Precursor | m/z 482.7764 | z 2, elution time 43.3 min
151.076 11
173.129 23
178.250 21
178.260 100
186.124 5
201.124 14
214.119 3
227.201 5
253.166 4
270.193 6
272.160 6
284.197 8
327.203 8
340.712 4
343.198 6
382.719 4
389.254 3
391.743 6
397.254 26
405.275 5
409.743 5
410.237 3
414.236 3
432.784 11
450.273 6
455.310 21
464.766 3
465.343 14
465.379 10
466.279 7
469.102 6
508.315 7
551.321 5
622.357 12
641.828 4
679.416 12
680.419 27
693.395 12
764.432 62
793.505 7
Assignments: a2+ 173.129; b2+ 201.124; int AAA 214.119; b3+ 272.160; int IAAA 327.203; b4+ 343.198; y8++ 382.719; b5+ 414.236; y4+ 450.273; y5+ 551.321; y6+ 622.357; y7+ 693.395; y8+ 764.432
Candidate peptides:
1. SIAAATGFVK: 99%
Elemental formula: C44H73N11O13 | Monoisotopic mass: 963.5389 Da | Precursor mass error: -0.7 ppm | Cleavages seen: 5 of 9 | Source protein: Alpha-synuclein (SNCA, P37840) | Position in protein: 87-96 | Species: Homo sapiens | Measured neutral mass: 963.538 Da

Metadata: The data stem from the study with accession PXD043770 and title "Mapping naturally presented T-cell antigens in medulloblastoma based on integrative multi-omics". The sample comes from Homo sapiens. Sample details: material: brain tumor tissue; clinical group: medulloblastoma; extract: HLA class I immunoprecipitation (W6/32). Keep in mind that nobody digested this sample with a protease before measuring it. The mass spectrometer used was Orbitrap Fusion Lumos, with CID as the fragmentation method.